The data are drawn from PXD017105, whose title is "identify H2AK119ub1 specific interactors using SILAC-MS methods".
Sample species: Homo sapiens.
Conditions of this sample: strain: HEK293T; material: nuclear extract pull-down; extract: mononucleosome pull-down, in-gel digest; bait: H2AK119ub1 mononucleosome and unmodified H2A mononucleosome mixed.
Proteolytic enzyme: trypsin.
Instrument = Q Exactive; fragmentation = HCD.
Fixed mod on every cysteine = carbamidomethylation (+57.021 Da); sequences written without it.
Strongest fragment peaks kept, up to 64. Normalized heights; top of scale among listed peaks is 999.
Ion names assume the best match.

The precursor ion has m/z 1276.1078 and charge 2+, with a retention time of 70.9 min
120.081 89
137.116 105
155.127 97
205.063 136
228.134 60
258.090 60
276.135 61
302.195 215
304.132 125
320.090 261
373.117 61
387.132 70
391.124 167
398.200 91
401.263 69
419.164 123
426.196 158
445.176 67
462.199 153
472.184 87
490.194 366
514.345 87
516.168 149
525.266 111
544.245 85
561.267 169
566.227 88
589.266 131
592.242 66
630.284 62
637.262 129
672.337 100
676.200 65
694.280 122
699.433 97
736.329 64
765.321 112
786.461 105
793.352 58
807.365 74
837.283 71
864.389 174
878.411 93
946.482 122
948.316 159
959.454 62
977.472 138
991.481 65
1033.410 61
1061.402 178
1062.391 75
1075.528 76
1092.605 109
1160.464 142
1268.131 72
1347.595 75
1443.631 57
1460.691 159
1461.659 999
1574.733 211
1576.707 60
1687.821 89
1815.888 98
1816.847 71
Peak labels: 120.081 imm(F), 137.116 y1-H2O+, 155.127 y1+, 205.063 GM[Oxidation] internal, 258.090 PC internal, 276.135 FGA internal, 302.195 y2+, 304.132 GM[Oxidation]V internal, 320.090 DGM[Oxidation] internal, 387.132 PCE internal, 391.124 ADGM[Oxidation] internal, 401.263 y3+, 426.196 b5-CH4SO+, 462.199 a5+, 472.184 b5-H2O+, 490.194 b5+, 514.345 y4+, 525.266 b6-CH4SO+, 561.267 a6+, 589.266 b6+, 672.337 b7-CH4SO+, 676.200 PCEEC internal, 699.433 y6+, 736.329 b7+, 786.461 y7+, 793.352 b8+, 864.389 b9+, 946.482 y8+, 959.454 b10-H2O+, 977.472 b10+, 1075.528 y9+, 1443.631 y12-H2O+, 1461.659 y12+, 1574.733 y13+, 1687.821 y14+, 1815.888 y16+
Shortlist:
#1 VADGM[Oxidation]VFGALLPCEECSGQLVFK[Label:13C(6)15N(2)] - 0.99
Chemical formula: C105[13C]6H175N25[15N]2O35S3
Monoisotopic mass: 2550.2048 Da
Cleavages seen: 15 of 22
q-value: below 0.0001
Species: Homo sapiens